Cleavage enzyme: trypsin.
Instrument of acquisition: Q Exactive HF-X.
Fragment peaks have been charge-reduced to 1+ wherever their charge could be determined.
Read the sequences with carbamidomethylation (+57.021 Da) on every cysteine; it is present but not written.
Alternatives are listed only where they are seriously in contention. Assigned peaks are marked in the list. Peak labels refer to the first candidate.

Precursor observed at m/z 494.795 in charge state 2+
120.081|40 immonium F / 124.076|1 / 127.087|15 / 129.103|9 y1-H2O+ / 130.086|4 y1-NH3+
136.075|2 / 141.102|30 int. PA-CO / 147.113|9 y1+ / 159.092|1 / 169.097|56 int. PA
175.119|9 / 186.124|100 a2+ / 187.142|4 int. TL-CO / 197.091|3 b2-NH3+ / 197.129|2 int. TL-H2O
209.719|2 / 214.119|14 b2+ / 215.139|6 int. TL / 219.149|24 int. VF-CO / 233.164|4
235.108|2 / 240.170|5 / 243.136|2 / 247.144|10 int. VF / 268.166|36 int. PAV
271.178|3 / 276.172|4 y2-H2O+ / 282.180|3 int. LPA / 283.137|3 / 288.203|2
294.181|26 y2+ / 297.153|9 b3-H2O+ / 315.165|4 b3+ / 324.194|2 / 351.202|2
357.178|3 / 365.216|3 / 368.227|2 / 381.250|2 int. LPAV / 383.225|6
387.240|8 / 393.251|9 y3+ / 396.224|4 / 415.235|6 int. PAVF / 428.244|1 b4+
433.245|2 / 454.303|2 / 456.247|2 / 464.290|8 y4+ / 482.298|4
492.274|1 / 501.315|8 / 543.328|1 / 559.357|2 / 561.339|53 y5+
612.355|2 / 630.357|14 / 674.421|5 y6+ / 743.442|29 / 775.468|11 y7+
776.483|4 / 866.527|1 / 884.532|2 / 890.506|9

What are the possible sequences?
NVTLPAVFK
Match confidence: 99%
Lower-ranked matches: none

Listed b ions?
b2, b3 and b4.